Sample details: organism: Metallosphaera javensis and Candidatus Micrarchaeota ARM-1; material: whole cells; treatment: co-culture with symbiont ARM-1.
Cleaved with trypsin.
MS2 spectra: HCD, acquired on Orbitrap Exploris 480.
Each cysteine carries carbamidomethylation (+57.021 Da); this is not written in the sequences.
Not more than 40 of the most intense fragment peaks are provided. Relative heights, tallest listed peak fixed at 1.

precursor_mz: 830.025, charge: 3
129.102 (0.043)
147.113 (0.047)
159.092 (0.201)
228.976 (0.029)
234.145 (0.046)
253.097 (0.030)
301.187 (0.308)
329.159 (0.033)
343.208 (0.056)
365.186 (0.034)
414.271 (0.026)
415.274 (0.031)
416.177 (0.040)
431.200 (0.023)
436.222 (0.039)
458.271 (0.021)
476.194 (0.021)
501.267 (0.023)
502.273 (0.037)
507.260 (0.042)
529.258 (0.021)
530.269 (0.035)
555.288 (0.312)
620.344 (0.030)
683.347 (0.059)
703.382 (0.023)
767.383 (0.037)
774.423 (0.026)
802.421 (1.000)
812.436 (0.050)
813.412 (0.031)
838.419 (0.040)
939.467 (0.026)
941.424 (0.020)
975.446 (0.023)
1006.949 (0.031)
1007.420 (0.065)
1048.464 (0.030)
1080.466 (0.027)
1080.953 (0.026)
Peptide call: AAWM[+15.9949]MDREPNSDETAM[+15.9949]LAAMSK, strong, 95%
PTMs: oxidation on M4 and oxidation on M16; Formula: C101H162N28O37S4; Calculated mass: 2487.0539 Da; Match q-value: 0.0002
Explained peaks: y1-H2O at 129.10; y1 at 147.11; imm W at 159.09; y2 at 234.15; b3 at 329.16; y3 at 365.19; y4 at 436.22; b4 at 476.19; y5 at 507.26; y6 at 620.34; y7-CH4SO at 703.38; y7 at 767.38; y8-CH4SO at 774.42; y8 at 838.42; y9 at 939.47; y17++ at 941.42; y18++ at 1006.95; b8 at 1007.42; y19-CH4SO++ at 1048.46; y19++ at 1080.47